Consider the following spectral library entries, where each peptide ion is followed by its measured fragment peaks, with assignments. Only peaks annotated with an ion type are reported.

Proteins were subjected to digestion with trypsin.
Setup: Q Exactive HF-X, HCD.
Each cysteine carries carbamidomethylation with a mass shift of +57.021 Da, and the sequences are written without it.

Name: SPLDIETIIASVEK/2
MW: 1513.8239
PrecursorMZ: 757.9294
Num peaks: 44
129.104 49 y1-H2O
130.088 49 y1-NH3
147.115 119 y1
157.099 529 a2
183.151 133 PL-CO internal
185.095 657 b2
201.126 48 LD-CO internal
211.147 104 PL internal
229.121 97 LD internal
258.148 117 y2-H2O
276.159 180 y2
280.169 103 b3-H2O
298.180 288 b3
316.155 26 SVE internal
326.176 360 PLD internal
342.209 31 LDI internal
344.187 29 IET internal
375.228 67 y3
395.197 92 b4-H2O
413.208 999 b4
439.260 95 PLDI internal
457.271 26 IETI internal
462.262 278 y4
498.300 209 a5
508.284 78 b5-H2O
526.294 259 b5
533.300 333 y5
568.307 57 PLDIE internal
637.324 38 b6-H2O
646.386 338 y6
655.336 145 b6
705.407 36 y13-H2O(2+)
714.411 197 y13(2+)
738.378 81 b7-H2O
748.923 93 precursor-H2O(2+)
851.463 72 b8-H2O
860.520 470 y8
869.480 83 b8
971.554 70 y9-H2O
989.564 867 y9
1102.653 428 y10
1199.671 45 y11-H2O
1217.677 616 y11
1330.766 251 y12
Est. probability: 99%

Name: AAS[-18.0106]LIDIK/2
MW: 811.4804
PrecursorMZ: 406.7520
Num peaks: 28
115.088 43 a2
129.104 491 y1-H2O
130.088 232 y1-NH3
143.084 45 b2
147.115 635 y1
155.120 420 S[-18.0106]L-CO internal
183.115 211 S[-18.0106]L internal
199.183 59 LI-CO internal
201.126 56 ID-CO internal
227.179 36 LI internal
229.121 61 ID internal
242.189 104 y2-H2O
254.153 61 AS[-18.0106]L internal
260.200 999 y2
296.201 76 S[-18.0106]LI internal
297.196 316 a4
325.191 80 b4
335.716 61 y6(2+)
342.208 53 LID internal
357.218 43 y3-H2O
371.234 112 y7(2+)
375.229 177 y3
411.229 99 S[-18.0106]LID internal
488.314 418 y4
553.306 69 b6
601.400 79 y5
670.418 35 y6
741.461 167 y7
Est. probability: 90%

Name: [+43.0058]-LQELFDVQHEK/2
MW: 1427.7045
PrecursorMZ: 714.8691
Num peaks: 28
101.073 431 immonium Q
110.073 152 immonium H
120.083 479 immonium F
129.104 545 a1
147.115 151 y1
157.099 385 b1
258.112 448 QE internal
258.147 126 y2-H2O
267.112 131 HE internal
268.135 135 b2-NH3
276.160 116 y2
285.159 622 b2
371.196 525 QEL internal
397.177 180 b3-NH3
413.220 523 y3
414.204 766 b3
524.249 122 y4-NH3
527.288 165 b4
541.281 261 y4
627.818 265 y10-H2O(2+)
628.314 287 y10-NH3(2+)
640.351 349 y5
755.378 540 y6
902.447 999 y7
1015.533 553 y8
1126.568 112 y9-H2O
1144.578 557 y9
1255.617 105 y10-NH3
Est. probability: 85%